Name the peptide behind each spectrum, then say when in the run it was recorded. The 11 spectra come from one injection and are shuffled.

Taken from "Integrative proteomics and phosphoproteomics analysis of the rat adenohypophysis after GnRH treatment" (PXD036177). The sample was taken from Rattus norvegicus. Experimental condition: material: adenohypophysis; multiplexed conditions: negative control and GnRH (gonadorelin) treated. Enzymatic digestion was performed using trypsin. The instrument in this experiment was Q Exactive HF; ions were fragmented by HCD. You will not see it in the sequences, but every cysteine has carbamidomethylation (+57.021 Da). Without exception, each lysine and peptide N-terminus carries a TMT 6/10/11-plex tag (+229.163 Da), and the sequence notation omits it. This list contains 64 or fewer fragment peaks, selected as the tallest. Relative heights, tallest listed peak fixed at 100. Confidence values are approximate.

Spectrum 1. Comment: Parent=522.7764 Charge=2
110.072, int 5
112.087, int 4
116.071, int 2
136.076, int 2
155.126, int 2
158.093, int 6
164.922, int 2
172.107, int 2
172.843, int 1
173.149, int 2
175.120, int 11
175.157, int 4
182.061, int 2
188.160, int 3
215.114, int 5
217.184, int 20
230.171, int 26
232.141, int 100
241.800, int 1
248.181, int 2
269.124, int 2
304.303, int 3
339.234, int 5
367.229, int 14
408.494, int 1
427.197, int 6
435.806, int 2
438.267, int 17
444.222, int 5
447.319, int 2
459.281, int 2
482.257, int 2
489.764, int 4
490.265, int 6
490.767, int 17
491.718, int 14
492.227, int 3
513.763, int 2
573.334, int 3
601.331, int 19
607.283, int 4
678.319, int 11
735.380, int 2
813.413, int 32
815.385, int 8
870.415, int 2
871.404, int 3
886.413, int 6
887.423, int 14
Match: HAYPDGR - 0.99
Annotation:
* 232.141 = y2
* 813.413 = b5
* 230.171 = cleaved tag
* 601.331 = b3
* 438.267 = b2
* 367.229 = b1
* 175.120 = y1
* 678.319 = y6
* 158.093 = y1-NH3
* 427.197 = y4-NH3
* 110.072 = imm. H
* 339.234 = a1
* 444.222 = y4
* 215.114 = y2-NH3
* 112.087 = imm. R-NH3
* 607.283 = y5
* 573.334 = a3
* 513.763 = prec-H2O 2+
* 136.076 = imm. Y
tR = 7.9 min

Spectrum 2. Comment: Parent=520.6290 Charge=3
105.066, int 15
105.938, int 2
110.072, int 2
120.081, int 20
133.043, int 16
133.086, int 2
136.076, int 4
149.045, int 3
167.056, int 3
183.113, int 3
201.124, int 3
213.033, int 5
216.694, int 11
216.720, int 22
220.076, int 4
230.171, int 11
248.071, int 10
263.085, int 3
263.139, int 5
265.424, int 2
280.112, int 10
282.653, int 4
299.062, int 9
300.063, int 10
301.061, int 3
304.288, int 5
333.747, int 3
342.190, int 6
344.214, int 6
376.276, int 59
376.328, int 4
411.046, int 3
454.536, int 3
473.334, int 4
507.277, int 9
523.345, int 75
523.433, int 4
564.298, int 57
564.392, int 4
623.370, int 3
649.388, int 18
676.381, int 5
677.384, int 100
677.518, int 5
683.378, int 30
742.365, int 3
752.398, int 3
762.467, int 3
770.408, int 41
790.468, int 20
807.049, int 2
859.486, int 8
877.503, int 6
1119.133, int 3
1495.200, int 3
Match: NYGLLSCFK - 0.99
Annotation:
* 677.384 = b4
* 523.345 = y2
* 376.276 = y1
* 564.298 = b3
* 770.408 = y4
* 683.378 = y3
* 790.468 = b5
* 120.081 = imm. F
* 649.388 = a4
* 133.043 = imm. C(cam)
* 230.171 = cleaved tag
* 248.071 = int SC
* 507.277 = b2
* 859.486 = b6-H2O
* 877.503 = b6
* 344.214 = b1
* 342.190 = y3 2+
* 136.076 = imm. Y
* 220.076 = int SC-CO
* 752.398 = y4-H2O
* 183.113 = int LS-H2O
* 201.124 = int LS
* 762.467 = a5
tR = 55.1 min

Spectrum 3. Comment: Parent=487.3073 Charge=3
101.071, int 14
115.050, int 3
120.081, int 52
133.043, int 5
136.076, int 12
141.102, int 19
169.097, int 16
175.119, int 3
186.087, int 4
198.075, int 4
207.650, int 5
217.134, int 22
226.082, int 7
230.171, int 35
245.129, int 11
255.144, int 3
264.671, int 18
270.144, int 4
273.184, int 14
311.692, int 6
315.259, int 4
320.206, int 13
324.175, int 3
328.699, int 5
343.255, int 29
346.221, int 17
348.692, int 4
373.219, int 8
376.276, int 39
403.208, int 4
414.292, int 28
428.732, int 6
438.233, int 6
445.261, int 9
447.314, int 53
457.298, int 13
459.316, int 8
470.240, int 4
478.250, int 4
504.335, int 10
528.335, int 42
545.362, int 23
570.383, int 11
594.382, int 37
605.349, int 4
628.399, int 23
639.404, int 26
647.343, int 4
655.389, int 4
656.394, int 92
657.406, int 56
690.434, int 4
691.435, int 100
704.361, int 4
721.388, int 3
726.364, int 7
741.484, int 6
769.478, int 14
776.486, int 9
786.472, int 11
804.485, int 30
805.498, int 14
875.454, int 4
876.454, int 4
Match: LANQLPFAK - 0.99
Annotation:
* 691.435 = y4
* 656.394 = b4
* 447.314 = y2
* 120.081 = imm. F
* 528.335 = b3
* 376.276 = y1
* 594.382 = y3
* 230.171 = cleaved tag
* 343.255 = b1
* 414.292 = b2
* 628.399 = a4
* 217.134 = int PF-CO
* 346.221 = y4 2+
* 101.071 = imm. Q
* 769.478 = b5
* 245.129 = int PF
* 741.484 = a5
* 315.259 = a1
* 186.087 = int AN
tR = 45.3 min

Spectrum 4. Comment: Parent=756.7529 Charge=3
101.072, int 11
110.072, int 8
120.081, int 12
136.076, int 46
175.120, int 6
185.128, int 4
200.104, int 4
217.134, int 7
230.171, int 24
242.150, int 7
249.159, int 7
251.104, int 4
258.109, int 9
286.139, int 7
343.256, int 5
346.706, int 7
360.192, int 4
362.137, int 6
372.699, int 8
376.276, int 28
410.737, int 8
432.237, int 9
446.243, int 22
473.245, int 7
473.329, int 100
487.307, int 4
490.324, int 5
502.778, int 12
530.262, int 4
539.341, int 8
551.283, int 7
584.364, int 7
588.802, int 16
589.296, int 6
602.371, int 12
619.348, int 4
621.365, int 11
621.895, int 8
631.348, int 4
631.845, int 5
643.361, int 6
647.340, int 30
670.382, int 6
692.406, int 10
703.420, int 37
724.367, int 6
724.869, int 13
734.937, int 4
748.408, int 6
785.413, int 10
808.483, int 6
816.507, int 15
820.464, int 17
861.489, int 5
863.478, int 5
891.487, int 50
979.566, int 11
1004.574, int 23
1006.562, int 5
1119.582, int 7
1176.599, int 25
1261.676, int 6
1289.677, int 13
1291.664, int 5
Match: GISCPFLDGLYITEPK - 0.99
Annotation:
* 473.329 = y2
* 136.076 = imm. Y
* 703.420 = y4
* 647.340 = b4
* 376.276 = y1
* 1176.599 = b9
* 230.171 = cleaved tag
* 816.507 = y5
* 1289.677 = b10
* 120.081 = imm. F
* 602.371 = y3
* 979.566 = y6
* 584.364 = y3-H2O
* 1119.582 = b8
* 286.139 = int LDG
* 1261.676 = a10
* 487.307 = b3
* 619.348 = a4
* 530.262 = int PFLDG
tR = 51.2 min

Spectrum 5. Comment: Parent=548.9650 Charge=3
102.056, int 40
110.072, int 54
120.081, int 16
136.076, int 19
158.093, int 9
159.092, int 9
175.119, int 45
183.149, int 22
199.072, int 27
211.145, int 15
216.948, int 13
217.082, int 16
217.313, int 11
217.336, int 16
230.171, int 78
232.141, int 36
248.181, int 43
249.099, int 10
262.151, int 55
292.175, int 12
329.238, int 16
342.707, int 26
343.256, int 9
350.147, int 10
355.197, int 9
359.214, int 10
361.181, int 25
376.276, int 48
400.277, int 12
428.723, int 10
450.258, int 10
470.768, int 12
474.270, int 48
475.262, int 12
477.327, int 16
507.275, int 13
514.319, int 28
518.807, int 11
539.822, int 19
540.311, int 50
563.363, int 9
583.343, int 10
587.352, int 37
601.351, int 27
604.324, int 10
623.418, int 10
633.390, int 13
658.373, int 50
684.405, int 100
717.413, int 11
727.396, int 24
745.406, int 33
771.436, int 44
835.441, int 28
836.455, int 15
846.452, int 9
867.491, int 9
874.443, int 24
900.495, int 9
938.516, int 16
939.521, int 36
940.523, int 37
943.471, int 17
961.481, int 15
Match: VAGGSGSESPLLEGR - 0.99
Annotation:
* 684.405 = y6
* 230.171 = cleaved tag
* 658.373 = b6
* 474.270 = y4
* 175.119 = y1
* 771.436 = y7
* 102.056 = imm. E
* 587.352 = y5
* 232.141 = y2
* 745.406 = b7
* 514.319 = b4
* 199.072 = int SE-H2O
* 601.351 = b5
* 342.707 = y6 2+
* 361.181 = y3
* 727.396 = b7-H2O
* 874.443 = b8
* 183.149 = int PL-CO
* 943.471 = b9-H2O
* 217.082 = int SE
* 329.238 = b1
* 961.481 = b9
* 211.145 = int PL
* 400.277 = b2
* 717.413 = a7
* 583.343 = b5-H2O
* 158.093 = y1-NH3
* 846.452 = a8
tR = 29.9 min

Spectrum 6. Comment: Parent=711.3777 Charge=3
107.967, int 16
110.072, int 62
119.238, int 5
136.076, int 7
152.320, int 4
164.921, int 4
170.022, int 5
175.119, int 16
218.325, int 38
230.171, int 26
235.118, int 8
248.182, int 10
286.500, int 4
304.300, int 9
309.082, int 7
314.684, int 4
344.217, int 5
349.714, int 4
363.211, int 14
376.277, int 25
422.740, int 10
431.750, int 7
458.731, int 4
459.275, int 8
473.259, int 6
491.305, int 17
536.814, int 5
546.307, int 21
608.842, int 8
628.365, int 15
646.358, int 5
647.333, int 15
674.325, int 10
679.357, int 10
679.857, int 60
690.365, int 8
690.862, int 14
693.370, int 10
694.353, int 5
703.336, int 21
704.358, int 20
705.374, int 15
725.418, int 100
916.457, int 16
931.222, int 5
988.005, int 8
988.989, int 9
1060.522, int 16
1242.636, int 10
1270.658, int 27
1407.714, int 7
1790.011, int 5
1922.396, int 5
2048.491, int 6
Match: SAASPSGESGPLHPHDK - 0.99
Annotation:
* 725.418 = y4
* 110.072 = imm. H
* 1270.658 = b12
* 230.171 = cleaved tag
* 376.277 = y1
* 546.307 = b4
* 704.358 = b13 2+
* 491.305 = y2
* 1060.522 = b10
* 916.457 = b8
* 705.374 = prec-H2O 3+
* 628.365 = y3
* 363.211 = y4 2+
* 422.740 = y5-H2O 2+
* 459.275 = b3
* 235.118 = int HP
* 608.842 = y9 2+
* 1407.714 = b13
* 536.814 = y7 2+
* 314.684 = y3 2+
tR = 16.2 min

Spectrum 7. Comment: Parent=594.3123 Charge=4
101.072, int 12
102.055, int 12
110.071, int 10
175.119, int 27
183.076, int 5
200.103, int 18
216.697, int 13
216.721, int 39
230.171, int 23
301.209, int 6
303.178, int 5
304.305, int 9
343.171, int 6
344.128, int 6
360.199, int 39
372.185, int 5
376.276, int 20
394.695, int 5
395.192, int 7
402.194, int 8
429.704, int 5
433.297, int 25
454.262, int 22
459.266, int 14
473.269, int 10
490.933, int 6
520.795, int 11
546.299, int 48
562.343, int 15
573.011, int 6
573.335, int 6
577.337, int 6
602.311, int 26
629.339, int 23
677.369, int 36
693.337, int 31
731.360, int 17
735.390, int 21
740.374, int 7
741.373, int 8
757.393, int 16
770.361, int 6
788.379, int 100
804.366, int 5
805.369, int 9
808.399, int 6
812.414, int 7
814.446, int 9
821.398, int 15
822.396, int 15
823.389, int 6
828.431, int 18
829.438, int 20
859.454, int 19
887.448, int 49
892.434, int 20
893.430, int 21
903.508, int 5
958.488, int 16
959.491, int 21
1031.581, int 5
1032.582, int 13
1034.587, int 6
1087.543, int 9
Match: SHPGPVVHISDNPMDEGK - 0.99
Annotation:
* 887.448 = y6-H2O
* 677.369 = y4
* 433.297 = y2
* 230.171 = cleaved tag
* 454.262 = b2
* 735.390 = b12 2+
* 376.276 = y1
* 562.343 = y3
* 102.055 = imm. E
* 520.795 = b8 2+
* 110.071 = imm. H
* 344.128 = int PMD
* 808.399 = y5
* 577.337 = b9 2+
tR = 28.5 min

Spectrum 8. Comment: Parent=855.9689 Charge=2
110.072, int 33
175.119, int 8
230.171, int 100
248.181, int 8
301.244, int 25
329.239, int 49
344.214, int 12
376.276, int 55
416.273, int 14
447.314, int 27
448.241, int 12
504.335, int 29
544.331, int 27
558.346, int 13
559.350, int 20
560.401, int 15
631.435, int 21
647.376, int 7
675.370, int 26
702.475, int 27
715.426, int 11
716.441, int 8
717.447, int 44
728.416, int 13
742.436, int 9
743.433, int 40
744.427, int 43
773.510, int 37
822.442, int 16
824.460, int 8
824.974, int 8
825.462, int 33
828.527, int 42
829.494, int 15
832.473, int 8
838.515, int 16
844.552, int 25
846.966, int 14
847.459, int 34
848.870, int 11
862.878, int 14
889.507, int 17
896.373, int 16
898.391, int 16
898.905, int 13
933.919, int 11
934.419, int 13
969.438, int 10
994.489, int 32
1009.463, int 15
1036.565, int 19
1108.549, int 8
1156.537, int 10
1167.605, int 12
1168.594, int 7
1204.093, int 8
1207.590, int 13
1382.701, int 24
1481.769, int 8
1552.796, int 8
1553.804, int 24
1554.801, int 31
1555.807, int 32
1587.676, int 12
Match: VSQMFGDNVQK - 0.99
Annotation:
* 230.171 = cleaved tag
* 376.276 = y1
* 329.239 = b1
* 717.447 = y4
* 847.459 = prec-NH3 2+
* 994.489 = b7
* 504.335 = y2
* 544.331 = b3
* 675.370 = b4
* 301.244 = a1
* 1382.701 = y10
* 1036.565 = y7
* 822.442 = b5
* 846.966 = prec-H2O 2+
* 416.273 = b2
* 1207.590 = b9
* 1167.605 = y8
* 832.473 = y5
* 647.376 = a4
tR = 37.5 min

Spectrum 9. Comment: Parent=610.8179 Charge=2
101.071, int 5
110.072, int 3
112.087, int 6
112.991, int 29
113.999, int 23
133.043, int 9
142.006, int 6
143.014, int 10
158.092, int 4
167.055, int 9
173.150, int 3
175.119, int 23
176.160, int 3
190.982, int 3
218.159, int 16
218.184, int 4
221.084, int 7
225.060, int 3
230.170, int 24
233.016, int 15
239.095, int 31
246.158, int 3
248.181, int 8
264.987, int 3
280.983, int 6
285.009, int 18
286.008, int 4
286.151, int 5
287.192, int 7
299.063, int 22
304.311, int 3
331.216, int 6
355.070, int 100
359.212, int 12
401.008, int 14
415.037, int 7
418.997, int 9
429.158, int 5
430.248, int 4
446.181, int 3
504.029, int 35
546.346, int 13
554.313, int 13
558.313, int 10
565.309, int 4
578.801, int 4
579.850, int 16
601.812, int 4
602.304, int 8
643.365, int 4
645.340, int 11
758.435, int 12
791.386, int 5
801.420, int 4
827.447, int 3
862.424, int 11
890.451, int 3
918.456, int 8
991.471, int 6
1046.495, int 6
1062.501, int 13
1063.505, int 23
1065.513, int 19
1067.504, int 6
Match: EAQSLCQR - 0.99
Annotation:
* 230.170 = cleaved tag
* 175.119 = y1
* 359.212 = b1
* 758.435 = b5
* 645.340 = b4
* 862.424 = y7
* 558.313 = b3
* 133.043 = imm. C(cam)
* 602.304 = prec-NH3 2+
* 918.456 = b6
* 112.087 = imm. R-NH3
* 1046.495 = b7
* 331.216 = a1
* 286.151 = y2-NH3
* 791.386 = y6
* 101.071 = imm. Q
* 601.812 = prec-H2O 2+
* 430.248 = b2
* 158.092 = y1-NH3
* 446.181 = y3-NH3
tR = 12.9 min

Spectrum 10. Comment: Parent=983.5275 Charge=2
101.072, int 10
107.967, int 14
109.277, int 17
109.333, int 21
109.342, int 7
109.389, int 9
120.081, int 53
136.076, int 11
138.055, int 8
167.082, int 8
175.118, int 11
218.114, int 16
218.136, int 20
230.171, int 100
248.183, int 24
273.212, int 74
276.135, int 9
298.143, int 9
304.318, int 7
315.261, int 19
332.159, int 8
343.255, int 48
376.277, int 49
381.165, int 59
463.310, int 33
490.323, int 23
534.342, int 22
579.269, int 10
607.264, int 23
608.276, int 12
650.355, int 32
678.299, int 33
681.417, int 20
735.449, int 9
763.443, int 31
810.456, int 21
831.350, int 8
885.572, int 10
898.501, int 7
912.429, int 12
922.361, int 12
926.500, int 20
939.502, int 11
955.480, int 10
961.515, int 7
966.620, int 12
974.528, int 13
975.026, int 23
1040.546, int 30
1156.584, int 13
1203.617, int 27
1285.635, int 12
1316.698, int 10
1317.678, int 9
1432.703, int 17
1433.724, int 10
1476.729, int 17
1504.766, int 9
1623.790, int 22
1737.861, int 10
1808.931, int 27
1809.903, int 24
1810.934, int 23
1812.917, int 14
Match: LFCLYTEEFASK - 0.99
Annotation:
* 230.171 = cleaved tag
* 120.081 = imm. F
* 376.277 = y1
* 343.255 = b1
* 463.310 = y2
* 650.355 = b3
* 763.443 = b4
* 1040.546 = y7
* 1203.617 = y8
* 975.026 = prec-H2O 2+ isotope
* 490.323 = b2
* 534.342 = y3
* 1623.790 = y11
* 810.456 = y5
* 681.417 = y4
* 926.500 = b5
* 315.261 = a1
* 1476.729 = y10
* 1432.703 = b9
* 1156.584 = b7
* 974.528 = prec-H2O 2+
* 1285.635 = b8
* 136.076 = imm. Y
* 939.502 = y6
* 1316.698 = y9
* 735.449 = a4
tR = 51.0 min

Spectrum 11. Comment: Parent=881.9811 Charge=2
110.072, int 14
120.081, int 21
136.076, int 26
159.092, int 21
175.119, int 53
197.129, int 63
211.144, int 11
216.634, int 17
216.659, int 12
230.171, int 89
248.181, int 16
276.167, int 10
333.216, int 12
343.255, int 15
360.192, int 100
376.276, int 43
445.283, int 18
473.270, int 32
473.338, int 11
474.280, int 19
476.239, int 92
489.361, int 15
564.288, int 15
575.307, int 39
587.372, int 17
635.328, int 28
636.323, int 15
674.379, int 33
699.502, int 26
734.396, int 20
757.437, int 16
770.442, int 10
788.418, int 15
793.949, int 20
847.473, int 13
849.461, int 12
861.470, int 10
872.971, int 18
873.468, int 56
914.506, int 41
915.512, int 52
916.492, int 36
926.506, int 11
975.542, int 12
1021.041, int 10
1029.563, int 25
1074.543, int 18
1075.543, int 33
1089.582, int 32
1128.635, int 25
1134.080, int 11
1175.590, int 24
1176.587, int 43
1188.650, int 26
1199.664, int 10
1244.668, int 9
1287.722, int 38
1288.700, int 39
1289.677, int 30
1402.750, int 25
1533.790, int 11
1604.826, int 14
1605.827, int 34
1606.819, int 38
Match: MDVVNQLVAGGQFR - 0.99
Annotation:
* 476.239 = b2
* 230.171 = cleaved tag
* 873.468 = prec-NH3 2+
* 175.119 = y1
* 575.307 = b3
* 1287.722 = y12
* 674.379 = b4
* 1089.582 = y10
* 635.328 = y6
* 1188.650 = y11
* 1128.635 = b8
* 1402.750 = y13
* 1029.563 = b7
* 120.081 = imm. F
* 734.396 = y7
* 872.971 = prec-H2O 2+
* 788.418 = b5
* 564.288 = y5
* 847.473 = y8
* 333.216 = a1
* 975.542 = y9
* 1199.664 = b9
tR = 48.3 min